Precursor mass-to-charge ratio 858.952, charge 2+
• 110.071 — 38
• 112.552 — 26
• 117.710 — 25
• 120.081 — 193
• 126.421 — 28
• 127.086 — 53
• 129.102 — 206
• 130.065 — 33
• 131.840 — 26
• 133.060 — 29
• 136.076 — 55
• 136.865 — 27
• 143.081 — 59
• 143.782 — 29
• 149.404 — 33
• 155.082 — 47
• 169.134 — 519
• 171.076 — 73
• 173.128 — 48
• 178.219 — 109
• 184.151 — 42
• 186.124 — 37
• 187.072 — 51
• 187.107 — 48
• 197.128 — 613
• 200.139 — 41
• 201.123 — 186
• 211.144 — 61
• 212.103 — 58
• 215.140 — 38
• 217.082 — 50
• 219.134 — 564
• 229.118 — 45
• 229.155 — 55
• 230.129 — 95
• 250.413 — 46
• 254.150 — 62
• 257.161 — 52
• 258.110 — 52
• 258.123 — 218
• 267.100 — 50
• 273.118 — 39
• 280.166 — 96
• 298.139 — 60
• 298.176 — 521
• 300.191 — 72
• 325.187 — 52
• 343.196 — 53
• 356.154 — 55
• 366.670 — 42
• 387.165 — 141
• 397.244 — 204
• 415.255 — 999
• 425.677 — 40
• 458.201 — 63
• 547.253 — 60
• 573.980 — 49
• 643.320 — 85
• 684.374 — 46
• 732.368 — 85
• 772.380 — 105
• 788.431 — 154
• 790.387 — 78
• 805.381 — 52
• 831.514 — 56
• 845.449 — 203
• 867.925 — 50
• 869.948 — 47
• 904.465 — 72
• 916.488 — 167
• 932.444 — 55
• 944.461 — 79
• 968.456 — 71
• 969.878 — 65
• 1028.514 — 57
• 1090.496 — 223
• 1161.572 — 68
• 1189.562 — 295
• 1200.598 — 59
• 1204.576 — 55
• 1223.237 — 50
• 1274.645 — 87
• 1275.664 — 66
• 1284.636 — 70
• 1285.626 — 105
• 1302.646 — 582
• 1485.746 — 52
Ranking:
- AWEAGKFGNEVIPVTV	99%
Formula: C80H121N19O23
Bonds covered: 9 of 15
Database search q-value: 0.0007
From protein: Acetyl-CoA acetyltransferase, mitochondrial (ACAT1, P24752)
Residues: 225-240
Taxon: Homo sapiens
Neutral mass: 1715.889 Da
Marked peaks:
- y(4), 415.255
- internal PV, 197.128
- b(12), 1302.646
- y(2), 219.134
- internal PVT, 298.176
- internal PV-CO, 169.134
- b(11), 1189.562
- b(10), 1090.496
- b(2), 258.123
- y(4)-H2O, 397.244
- imm(F), 120.081
- y(2)-H2O, 201.123
- b(3), 387.165
- b(7)-H2O, 772.380
- b(12)-NH3, 1285.626
- internal PVT-H2O, 280.166
- a(2), 230.129
- a(12), 1274.645
- b(6), 643.320
- b(7), 790.387
- y(3)-H2O, 300.191
- b(12)-H2O, 1284.636
- a(11), 1161.572
- b(4), 458.201
- internal IP, 211.144
- internal EAG, 258.110
- internal AGK, 257.161
- internal EV, 229.118
- internal GK, 186.124

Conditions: This one is from Homo sapiens. Experimental condition: extract: HLA-I bound peptides (immunoprecipitation). The experiment did not involve protease digestion of the sample. For these measurements the instrument was Orbitrap Fusion Lumos and fragmentation was done by HCD.